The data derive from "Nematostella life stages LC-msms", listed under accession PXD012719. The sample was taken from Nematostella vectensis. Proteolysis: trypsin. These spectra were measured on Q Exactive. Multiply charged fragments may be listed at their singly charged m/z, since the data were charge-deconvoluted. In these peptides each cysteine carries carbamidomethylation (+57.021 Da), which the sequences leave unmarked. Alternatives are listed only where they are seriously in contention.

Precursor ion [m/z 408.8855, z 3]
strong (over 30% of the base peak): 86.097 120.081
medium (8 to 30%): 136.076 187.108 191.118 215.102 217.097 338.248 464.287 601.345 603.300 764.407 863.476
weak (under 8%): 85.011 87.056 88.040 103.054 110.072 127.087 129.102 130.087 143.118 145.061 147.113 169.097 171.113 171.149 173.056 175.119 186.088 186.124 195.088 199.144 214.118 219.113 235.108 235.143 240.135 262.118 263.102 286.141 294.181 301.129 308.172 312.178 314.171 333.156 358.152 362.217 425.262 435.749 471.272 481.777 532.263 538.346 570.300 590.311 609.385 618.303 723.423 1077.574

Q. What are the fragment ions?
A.
immonium L/I	86.097
immonium D	88.040
immonium H	110.072
immonium F	120.081
y1-H2O	129.102
y1-NH3	130.087
immonium Y	136.076
GL-CO internal	143.118
y1	147.113
GL internal	171.113
VV-CO internal	171.149
DV-CO internal	187.108
HG internal	195.088
VV internal	199.144
DV internal	215.102
a2	235.108
b2	263.102
y2	294.181
YH internal	301.129
HGL internal	308.172
DVV internal	314.171
YHG internal	358.152
y4	464.287
y8^2	481.777
y5	601.345
y6	764.407
y7	863.476
y9	1077.574

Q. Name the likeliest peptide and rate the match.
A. FDVVYHGLFK [99%]